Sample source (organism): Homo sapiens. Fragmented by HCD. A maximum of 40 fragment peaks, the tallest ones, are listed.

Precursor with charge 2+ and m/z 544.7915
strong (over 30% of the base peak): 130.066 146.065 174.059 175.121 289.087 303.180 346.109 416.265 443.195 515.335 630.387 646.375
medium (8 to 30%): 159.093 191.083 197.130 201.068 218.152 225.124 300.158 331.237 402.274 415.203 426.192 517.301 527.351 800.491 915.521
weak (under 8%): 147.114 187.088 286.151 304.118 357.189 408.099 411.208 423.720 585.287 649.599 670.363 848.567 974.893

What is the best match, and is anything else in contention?
[Acetyl]-MDGILDAIAK, probability 0.99

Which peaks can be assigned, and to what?
146.07  a1
147.11  y1
174.06  b1
218.15  y2
289.09  b2
300.16  int. LDA
331.24  y3
346.11  b3
402.27  y4
517.30  y5
630.39  y6
800.49  y8
915.52  y9

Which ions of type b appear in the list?
b1, b2 and b3.

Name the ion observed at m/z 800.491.
The peak at m/z 800.491 is y8: the last 8 residues (GILDAIAK), charge 1+.

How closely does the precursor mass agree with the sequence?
+9.3 ppm, based on a calculated m/z of 544.7864.